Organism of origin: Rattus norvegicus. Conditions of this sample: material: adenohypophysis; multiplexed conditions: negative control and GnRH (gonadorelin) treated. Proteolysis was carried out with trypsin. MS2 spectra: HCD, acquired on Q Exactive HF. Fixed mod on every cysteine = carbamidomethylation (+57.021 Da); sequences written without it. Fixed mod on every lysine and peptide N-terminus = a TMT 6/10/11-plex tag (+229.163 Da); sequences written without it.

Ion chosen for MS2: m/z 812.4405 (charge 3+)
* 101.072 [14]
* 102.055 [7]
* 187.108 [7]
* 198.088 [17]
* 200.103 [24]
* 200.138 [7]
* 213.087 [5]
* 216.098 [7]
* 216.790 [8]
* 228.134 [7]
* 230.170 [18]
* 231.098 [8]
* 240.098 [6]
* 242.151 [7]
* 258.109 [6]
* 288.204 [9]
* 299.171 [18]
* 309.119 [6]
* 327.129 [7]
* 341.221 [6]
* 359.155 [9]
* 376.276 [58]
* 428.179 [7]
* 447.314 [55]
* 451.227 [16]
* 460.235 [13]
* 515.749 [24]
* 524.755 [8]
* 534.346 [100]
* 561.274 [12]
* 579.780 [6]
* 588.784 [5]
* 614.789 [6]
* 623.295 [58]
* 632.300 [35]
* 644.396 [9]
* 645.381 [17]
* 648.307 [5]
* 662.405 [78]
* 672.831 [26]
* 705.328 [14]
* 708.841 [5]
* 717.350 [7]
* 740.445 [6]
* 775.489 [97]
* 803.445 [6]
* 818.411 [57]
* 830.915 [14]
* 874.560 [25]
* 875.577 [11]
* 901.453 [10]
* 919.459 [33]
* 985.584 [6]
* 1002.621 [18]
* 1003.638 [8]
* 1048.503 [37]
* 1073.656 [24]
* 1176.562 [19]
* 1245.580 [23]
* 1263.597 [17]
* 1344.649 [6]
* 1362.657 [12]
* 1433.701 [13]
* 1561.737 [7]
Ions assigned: 376.276 -> y1+ +K | 447.314 -> y2+ +A | 534.346 -> y3+ +S | 662.405 -> y4+ +Q | 775.489 -> y5+ +L | 874.560 -> y6+ +V | 1002.621 -> y7+ +Q | 1073.656 -> y8+ +A | 561.274 -> b3+ +TDD | 648.307 -> b4+ +S | 705.328 -> b5+ +G | 818.411 -> b6+ +L | 919.459 -> b7+ +T | 1048.503 -> b8+ +E | 1176.562 -> b9+ +Q | 1263.597 -> b10+ +S | 1362.657 -> b11+ +V | 1433.701 -> b12+ +A | 644.396 -> y4-H2O+ | 645.381 -> y4-NH3+ | 985.584 -> y7-NH3+ | 901.453 -> b7-H2O+ | 1245.580 -> b10-H2O+ | 1344.649 -> b11-H2O+ | 187.108 -> int. SV | 198.088 -> int. QS-H2O | 200.103 -> int. AQ | 213.087 -> int. TE-H2O | 216.098 -> int. QS | 228.134 -> int. QV | 231.098 -> int. TE | 240.098 -> int. EQ-H2O | 242.151 -> int. LQ | 258.109 -> int. EQ | 299.171 -> int. VAQ | 341.221 -> int. QVL | 359.155 -> int. TEQ | 101.072 -> Imm-Q | 102.055 -> Imm-E | 230.170 -> tag ion
Suggested sequence: TDDSGLTEQSVAQVLQSAK
Match confidence: 99%
Molecular formula: C97[13C]8H177N25[15N]2O38
Calculated monoisotopic mass: 2434.2957 Da
Mass error: +1.6 ppm
Cleavages seen: 16 of 18
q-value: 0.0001
Neutral mass: 2434.300 Da
Order not shown by the fragments: T1-D3